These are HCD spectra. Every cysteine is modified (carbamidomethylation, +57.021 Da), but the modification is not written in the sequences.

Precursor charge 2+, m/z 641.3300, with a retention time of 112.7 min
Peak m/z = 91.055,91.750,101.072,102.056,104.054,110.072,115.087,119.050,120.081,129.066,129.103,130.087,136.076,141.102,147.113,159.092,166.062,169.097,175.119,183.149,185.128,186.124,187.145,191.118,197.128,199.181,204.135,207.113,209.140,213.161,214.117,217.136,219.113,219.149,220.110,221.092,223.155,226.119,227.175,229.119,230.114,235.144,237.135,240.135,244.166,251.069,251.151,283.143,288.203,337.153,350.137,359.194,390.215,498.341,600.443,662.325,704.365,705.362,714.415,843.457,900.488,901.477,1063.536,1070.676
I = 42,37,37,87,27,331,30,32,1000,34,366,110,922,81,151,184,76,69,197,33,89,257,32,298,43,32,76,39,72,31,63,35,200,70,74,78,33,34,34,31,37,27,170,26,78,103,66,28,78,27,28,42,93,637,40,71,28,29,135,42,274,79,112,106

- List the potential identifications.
  1. FAYGETDPLIR (99%)

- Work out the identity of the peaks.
  175.12: y(1), 288.20: y(2), 498.34: y(4), 714.42: y(6), 843.46: y(7), 1063.54: y(9), 219.11: b(2), 191.12: a(2), 199.18: internal LI-CO, 221.09: internal YG, 227.18: internal LI, 350.14: internal YGE, 102.06: E immonium, 120.08: F immonium, 136.08: Y immonium